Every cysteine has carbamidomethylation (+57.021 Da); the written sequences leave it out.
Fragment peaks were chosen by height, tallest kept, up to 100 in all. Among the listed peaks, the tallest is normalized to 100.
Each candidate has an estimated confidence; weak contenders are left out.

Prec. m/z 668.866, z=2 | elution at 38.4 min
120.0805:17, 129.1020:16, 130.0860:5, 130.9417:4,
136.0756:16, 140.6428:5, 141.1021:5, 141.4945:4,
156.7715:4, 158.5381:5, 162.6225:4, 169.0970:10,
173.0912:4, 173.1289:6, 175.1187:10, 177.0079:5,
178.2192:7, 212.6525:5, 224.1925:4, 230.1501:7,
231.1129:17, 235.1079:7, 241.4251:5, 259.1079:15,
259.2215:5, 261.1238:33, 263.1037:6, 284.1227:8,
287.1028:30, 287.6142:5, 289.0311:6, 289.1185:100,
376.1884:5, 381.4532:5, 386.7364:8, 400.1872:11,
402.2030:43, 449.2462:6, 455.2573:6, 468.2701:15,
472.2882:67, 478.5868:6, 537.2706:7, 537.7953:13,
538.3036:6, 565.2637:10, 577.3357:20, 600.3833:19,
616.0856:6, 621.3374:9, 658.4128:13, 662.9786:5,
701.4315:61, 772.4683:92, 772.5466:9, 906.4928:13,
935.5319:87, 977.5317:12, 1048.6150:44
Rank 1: [Delta:H(2)C(2)]-FDIYATKPLSR (confidence 85%); else something else (confidence 15%)
Modifications: an acetaldehyde adduct on the N-terminus; Theoretical neutral mass: 1335.7187 Da; Share of listed intensity explained: 67%; Cleavages seen: 7 of 10; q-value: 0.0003; Order not fixed by the main ion series: F1-D2, P8-S10
Identified fragments: 120.0805 [Imm-F], 136.0756 [Imm-Y], 173.0912 [int AT], 175.1187 [y1], 230.1501 [int TK], 235.1079 [int YA], 261.1238 [a2], 289.1185 [b2], 386.7364 [y7 2+], 402.2030 [b3], 455.2573 [y4-NH3], 468.2701 [y8 2+], 472.2882 [y4], 537.2706 [a4], 565.2637 [b4], 600.3833 [y5], 701.4315 [y6], 772.4683 [y7], 935.5319 [y8], 1048.6150 [y9]

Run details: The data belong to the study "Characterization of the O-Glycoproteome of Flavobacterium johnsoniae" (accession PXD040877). Taxonomy: Flavobacterium johnsoniae UW101. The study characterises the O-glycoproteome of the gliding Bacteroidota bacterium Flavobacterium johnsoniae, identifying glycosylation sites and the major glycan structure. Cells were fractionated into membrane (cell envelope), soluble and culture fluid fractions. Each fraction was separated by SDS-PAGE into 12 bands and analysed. Experimental condition: strain: UW101; extract: SDS-PAGE gel bands, trypsin digest. The proteins had been digested by trypsin. The experiment used Orbitrap Fusion Lumos as its mass spectrometer.